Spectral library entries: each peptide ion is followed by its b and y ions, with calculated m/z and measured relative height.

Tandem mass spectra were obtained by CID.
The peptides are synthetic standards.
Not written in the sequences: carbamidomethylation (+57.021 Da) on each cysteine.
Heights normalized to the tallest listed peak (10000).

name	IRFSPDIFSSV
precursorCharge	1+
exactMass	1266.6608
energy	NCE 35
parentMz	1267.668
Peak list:
{417.261, 76} [b3]
{439.219, 46} [y4]
{504.293, 263} [b4]
{552.303, 26} [y5]
{601.346, 120} [b5]
{716.373, 10000} [b6]
{764.383, 311} [y7]
{829.457, 412} [b7]
{851.415, 65} [y8]
{976.525, 307} [b8]
{998.483, 127} [y9]
{1063.557, 392} [b9]
{1150.589, 737} [b10]
{1154.584, 164} [y10]

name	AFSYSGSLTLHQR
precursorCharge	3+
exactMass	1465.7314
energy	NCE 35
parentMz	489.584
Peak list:
{175.119, 17} [y1]
{219.113, 1079} [b2]
{220.622, 23} [y3++]
{277.164, 28} [y4++]
{303.178, 42} [y2]
{306.145, 160} [b3]
{327.688, 22} [y5++]
{384.230, 20} [y6++]
{427.746, 77} [y7++]
{440.236, 150} [y3]
{456.257, 464} [y8++]
{469.208, 250} [b4]
{499.773, 541} [y9++]
{553.320, 35} [y4]
{556.240, 61} [b5]
{581.304, 993} [y10++]
{582.788, 106} [b11++]
{613.262, 16} [b6]
{624.820, 10000} [y11++]
{654.368, 61} [y5]
{698.354, 118} [y12++]
{700.294, 10} [b7]
{767.452, 10} [y6]
{813.378, 13} [b8]
{911.506, 2} [y8]
{914.425, 1} [b9]

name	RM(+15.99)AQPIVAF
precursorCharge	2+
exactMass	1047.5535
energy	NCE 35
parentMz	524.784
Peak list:
{166.086, 1173} [y1]
{237.123, 2303} [y2]
{252.123, 13} [b4++]
{300.650, 52} [b5++]
{304.144, 29} [b2]
{336.192, 623} [y3]
{357.192, 340} [b6++]
{375.181, 102} [b3]
{406.726, 2942} [b7++]
{442.245, 10000} [b8++]
{449.276, 31} [y4]
{503.239, 1243} [b4]
{546.329, 934} [y5]
{600.292, 18} [b5]
{674.387, 66} [y6]
{713.376, 1285} [b6]
{745.424, 16} [y7]
{812.445, 4089} [b7]
{883.482, 1108} [b8]
{892.460, 3} [y8]

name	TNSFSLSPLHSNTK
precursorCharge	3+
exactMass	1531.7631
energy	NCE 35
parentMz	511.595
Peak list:
{147.113, 6} [y1]
{216.098, 1515} [b2]
{225.121, 11} [y4++]
{248.160, 16} [y2]
{293.651, 138} [y5++]
{303.130, 333} [b3]
{350.193, 23} [y6++]
{362.203, 27} [y3]
{398.719, 717} [y7++]
{442.235, 851} [y8++]
{449.235, 149} [y4]
{450.198, 128} [b4]
{498.777, 1011} [y9++]
{537.230, 46} [b5]
{542.293, 3171} [y10++]
{542.775, 2026} [b10++]
{586.291, 249} [b11++]
{586.294, 249} [y5]
{615.828, 1996} [y11++]
{643.312, 26} [b12++]
{650.314, 1779} [b6]
{659.344, 10000} [y12++]
{693.836, 38} [b13++]
{699.378, 184} [y6]
{716.365, 570} [y13++]
{737.346, 58} [b7]
{796.431, 311} [y7]
{834.399, 9} [b8]
{883.463, 139} [y8]
{947.483, 2} [b9]
{996.547, 12} [y9]
{1083.579, 25} [y10]
{1084.542, 19} [b10]
{1171.574, 9} [b11]

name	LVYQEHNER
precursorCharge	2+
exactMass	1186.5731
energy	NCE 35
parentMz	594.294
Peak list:
{175.119, 136} [y1]
{213.160, 684} [b2]
{278.135, 12} [y4++]
{304.162, 233} [y2]
{376.223, 243} [b3]
{406.686, 128} [y6++]
{418.204, 1122} [y3]
{442.717, 47} [b7++]
{488.218, 10000} [y7++]
{504.282, 202} [b4]
{537.752, 1285} [y8++]
{555.263, 2352} [y4]
{633.324, 382} [b5]
{684.306, 2416} [y5]
{770.383, 555} [b6]
{812.365, 1796} [y6]
{884.426, 356} [b7]
{975.428, 3135} [y7]
{1013.469, 519} [b8]
{1074.496, 14} [y8]

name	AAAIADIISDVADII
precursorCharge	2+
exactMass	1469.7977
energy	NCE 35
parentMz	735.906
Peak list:
{245.186, 499} [y2]
{327.203, 434} [b4]
{360.213, 557} [y3]
{398.240, 312} [b5]
{431.250, 801} [y4]
{513.267, 604} [b6]
{530.318, 1103} [y5]
{626.351, 3380} [b7]
{645.345, 581} [y6]
{739.435, 645} [b8]
{826.467, 1249} [b9]
{845.461, 2038} [y8]
{941.494, 721} [b10]
{958.546, 496} [y9]
{1040.562, 2517} [b11]
{1073.573, 257} [y10]
{1111.599, 2327} [b12]
{1144.610, 370} [y11]
{1226.626, 10000} [b13]
{1257.694, 125} [y12]
{1339.710, 1545} [b14]

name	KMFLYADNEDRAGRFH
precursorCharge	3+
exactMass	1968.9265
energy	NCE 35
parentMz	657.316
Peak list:
{204.109, 2} [b3++]
{230.127, 58} [y3++]
{260.143, 191} [b2]
{294.156, 4} [y5++]
{303.145, 38} [y2]
{342.183, 18} [b5++]
{372.207, 688} [y6++]
{407.211, 141} [b3]
{429.720, 603} [y7++]
{435.215, 7} [b7++]
{459.246, 22} [y3]
{492.236, 57} [b8++]
{494.241, 47} [y8++]
{516.268, 50} [y4]
{520.295, 413} [b4]
{551.263, 2161} [y9++]
{587.305, 105} [y5]
{608.776, 262} [y10++]
{614.271, 103} [b10++]
{644.295, 1259} [y11++]
{683.359, 215} [b5]
{692.322, 83} [b11++]
{725.827, 4048} [y12++]
{743.406, 253} [y6]
{754.396, 106} [b6]
{756.351, 26} [b13++]
{782.369, 2874} [y13++]
{834.402, 120} [b14++]
{855.903, 9561} [y14++]
{858.433, 182} [y7]
{869.423, 800} [b7]
{907.936, 116} [b15++]
{921.423, 10000} [y15++]
{983.466, 14} [b8]
{987.476, 7} [y8]
{1101.518, 56} [y9]
{1112.508, 195} [b9]
{1227.535, 114} [b10]
{1287.583, 2} [y11]
{1511.695, 1} [b13]

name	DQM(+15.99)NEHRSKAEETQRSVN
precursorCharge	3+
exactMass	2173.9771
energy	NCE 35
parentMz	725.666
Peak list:
{244.093, 126} [b2]
{352.688, 27} [y6++]
{386.140, 21} [b6++]
{391.128, 111} [b3]
{464.191, 21} [b7++]
{475.262, 105} [y4]
{507.707, 89} [b8++]
{517.249, 39} [y9++]
{571.754, 767} [b9++]
{581.297, 55} [y10++]
{603.321, 120} [y5]
{624.813, 138} [y11++]
{671.794, 1400} [b11++]
{702.863, 547} [y12++]
{704.369, 10000} [y6]
{736.315, 195} [b12++]
{771.273, 843} [b6]
{771.393, 843} [y13++]
{786.839, 259} [b13++]
{833.411, 544} [y7]
{835.914, 121} [y14++]
{892.935, 811} [y15++]
{927.374, 267} [b7]
{962.454, 533} [y8]
{966.453, 136} [y16++]
{972.435, 57} [b16++]
{1014.406, 68} [b8]
{1021.969, 172} [b17++]
{1033.491, 967} [y9]
{1142.501, 34} [b9]
{1161.586, 23} [y10]
{1213.538, 29} [b10]
{1248.618, 23} [y11]

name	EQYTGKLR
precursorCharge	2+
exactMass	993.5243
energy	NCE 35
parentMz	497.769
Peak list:
{175.119, 6484} [y1]
{237.163, 643} [y4++]
{258.108, 3228} [b2]
{288.203, 3027} [y2]
{354.172, 276} [b6++]
{369.219, 2068} [y6++]
{416.298, 2539} [y3]
{421.172, 1212} [b3]
{433.248, 4255} [y7++]
{473.319, 4778} [y4]
{574.367, 6011} [y5]
{579.241, 1667} [b5]
{707.336, 590} [b6]
{737.430, 10000} [y6]
{820.420, 4114} [b7]
{865.489, 1405} [y7]